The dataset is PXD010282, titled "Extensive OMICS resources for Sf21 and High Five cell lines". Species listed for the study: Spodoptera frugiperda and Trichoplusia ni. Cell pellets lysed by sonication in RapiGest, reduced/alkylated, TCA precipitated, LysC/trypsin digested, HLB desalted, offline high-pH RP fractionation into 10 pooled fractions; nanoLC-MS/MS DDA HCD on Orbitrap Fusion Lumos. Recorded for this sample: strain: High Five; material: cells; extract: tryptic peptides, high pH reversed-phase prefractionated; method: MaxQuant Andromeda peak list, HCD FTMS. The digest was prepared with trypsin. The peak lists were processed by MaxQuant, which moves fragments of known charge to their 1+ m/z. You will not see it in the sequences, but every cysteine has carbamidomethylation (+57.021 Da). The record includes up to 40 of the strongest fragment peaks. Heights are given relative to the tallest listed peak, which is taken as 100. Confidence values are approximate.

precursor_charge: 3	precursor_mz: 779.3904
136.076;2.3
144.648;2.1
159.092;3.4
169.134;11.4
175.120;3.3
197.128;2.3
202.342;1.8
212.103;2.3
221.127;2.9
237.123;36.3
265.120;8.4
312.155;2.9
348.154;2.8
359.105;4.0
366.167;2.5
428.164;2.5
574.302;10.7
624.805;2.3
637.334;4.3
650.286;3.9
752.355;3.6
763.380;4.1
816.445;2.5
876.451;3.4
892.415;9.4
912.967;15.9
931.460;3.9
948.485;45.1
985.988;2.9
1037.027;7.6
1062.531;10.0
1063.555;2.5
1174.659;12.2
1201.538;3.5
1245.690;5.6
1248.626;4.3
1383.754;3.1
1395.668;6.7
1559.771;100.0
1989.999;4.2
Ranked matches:
* TYTFPNTEHALLPVDVEAYR, 90%
Chemical formula: C107H158N26O33
Calculated mass: 2335.1485 Da
Explained intensity: 37%
Bonds covered: 8 of 19
Protein: Folylpolyglutamate synthase (LOC113494623, A0A7E5VKN1)
Location: 277-296
Taxon: Trichoplusia ni
Residues whose order the peaks leave open: T1-Y2, F4-H9, P13-V14, V16-Y19
What each peak is:
y1: 175.120
y5: 637.334
y6: 752.355
y8: 948.485
y10: 1174.659
y11: 1245.690
b2: 265.120
b3: 366.167
y8-NH3: 931.460
b3-H2O: 348.154
a2: 237.123
PVD internal: 312.155
immonium Y: 136.076